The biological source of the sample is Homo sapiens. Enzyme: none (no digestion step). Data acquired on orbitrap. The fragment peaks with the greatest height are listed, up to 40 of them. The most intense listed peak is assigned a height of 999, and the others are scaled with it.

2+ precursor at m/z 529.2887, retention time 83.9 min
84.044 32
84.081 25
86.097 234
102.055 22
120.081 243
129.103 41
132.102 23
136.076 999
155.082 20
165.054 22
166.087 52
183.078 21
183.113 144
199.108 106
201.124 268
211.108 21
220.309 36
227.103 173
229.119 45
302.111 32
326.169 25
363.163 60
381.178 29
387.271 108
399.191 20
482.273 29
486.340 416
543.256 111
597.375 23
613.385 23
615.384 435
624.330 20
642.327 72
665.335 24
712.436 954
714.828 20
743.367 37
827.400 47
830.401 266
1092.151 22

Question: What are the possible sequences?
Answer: [Gln->pyro-Glu]-QAYPEVRIV
Chance of being right: 0.99
Also possible: none

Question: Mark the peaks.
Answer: [(387.271, "y3"), (486.340, "y4"), (615.384, "y5"), (712.436, "y6"), (183.078, "b2"), (827.400, "b7"), (597.375, "y5-18"), (84.044, "a1"), (155.082, "a2"), (199.108, "internal-PE-28"), (201.124, "internal-EV-28"), (211.108, "internal-EV-18"), (227.103, "internal-PE"), (229.119, "internal-EV"), (326.169, "internal-PEV"), (482.273, "internal-PEVR"), (86.097, "immonium L/I"), (102.055, "immonium E"), (136.076, "immonium Y")]

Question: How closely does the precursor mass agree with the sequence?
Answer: The computed m/z is 529.2875; the error is therefore +2.3 ppm.

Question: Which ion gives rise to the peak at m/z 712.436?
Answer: Ion y6 is the peak at m/z 712.436: the last 6 residues (PEVRIV), charge 1+.

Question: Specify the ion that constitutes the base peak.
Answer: m/z 136.076 corresponds to immonium Y, i.e. the immonium ion of tyrosine.